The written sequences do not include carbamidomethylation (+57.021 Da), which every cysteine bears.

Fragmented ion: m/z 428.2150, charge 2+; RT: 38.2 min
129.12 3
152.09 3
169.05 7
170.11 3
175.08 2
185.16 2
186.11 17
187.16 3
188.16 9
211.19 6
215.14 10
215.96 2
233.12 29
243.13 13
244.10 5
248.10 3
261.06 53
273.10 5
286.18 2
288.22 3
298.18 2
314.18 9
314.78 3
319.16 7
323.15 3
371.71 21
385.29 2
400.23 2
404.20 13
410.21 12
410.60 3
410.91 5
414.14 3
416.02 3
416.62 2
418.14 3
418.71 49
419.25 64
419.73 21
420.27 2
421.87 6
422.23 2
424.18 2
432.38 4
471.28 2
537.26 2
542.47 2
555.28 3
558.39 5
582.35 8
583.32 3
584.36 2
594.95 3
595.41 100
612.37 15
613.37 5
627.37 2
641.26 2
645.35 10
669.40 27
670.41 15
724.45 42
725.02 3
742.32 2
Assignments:
- y2, 248.10
- y3, 319.16
- y4, 432.38
- y5, 595.41
- y6, 724.45
- b2, 261.06
- b3, 424.18
- b4, 537.26
- y1-18, 129.12
- b2-18, 243.13
- a2, 233.12
- precursor-18^2, 419.25
Peptide matches:
1) MEYLATK [0.99]
Modifications: none | Theoretical neutral mass: 854.4208 Da | Share of listed intensity explained: 48% | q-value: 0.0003 | From protein: Uncharacterized protein (AB1Y20_009519, A0AB34K4G8) | Position in protein: 675-681 | Residues whose order the peaks leave open: T6-K7

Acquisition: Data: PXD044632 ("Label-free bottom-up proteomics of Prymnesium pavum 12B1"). This one is from Prymnesium parvum. Recorded for this sample: strain: 12B1; material: lyophilized cell pellet; extract: tryptic peptides (urea/SDS lysate). Proteolysis was carried out with trypsin. Instrument: Orbitrap Fusion (fragmentation by CID). Low-resolution MS/MS; allow 0.5 m/z on fragment masses.